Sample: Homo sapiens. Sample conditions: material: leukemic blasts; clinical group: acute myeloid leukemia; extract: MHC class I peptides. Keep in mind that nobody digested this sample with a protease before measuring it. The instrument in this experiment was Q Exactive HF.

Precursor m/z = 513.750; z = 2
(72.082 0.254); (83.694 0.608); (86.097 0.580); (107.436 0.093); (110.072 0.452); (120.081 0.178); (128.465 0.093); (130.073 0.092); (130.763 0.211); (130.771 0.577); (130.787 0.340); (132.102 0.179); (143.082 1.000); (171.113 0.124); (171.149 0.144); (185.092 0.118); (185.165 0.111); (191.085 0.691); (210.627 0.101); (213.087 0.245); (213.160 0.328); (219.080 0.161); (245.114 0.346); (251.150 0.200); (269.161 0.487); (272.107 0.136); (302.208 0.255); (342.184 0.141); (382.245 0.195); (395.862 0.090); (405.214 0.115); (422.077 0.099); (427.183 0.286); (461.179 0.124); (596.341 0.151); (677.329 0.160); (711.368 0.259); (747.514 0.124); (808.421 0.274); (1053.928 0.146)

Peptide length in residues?
A total of 9 residues.

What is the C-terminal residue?
Leucine or isoleucine (L/I)

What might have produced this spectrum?
SMPDVDLHL (0.99)

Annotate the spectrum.
191.085 a(2), 86.097 immonium L/I, 269.161 y(2), 110.072 immonium H, 427.183 PDVD internal, 808.421 y(7), 711.368 y(6), 72.082 immonium V, 251.150 y(2)-H2O, 382.245 y(3), 132.102 y(1), 219.080 b(2), 677.329 PDVDLH internal, 596.341 y(5)

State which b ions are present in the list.
b2.

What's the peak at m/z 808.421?
The ion y(7) accounts for m/z 808.421: the last 7 residues (PDVDLHL), charge 1+.

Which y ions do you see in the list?
y1, y2, y3, y5, y6 and y7.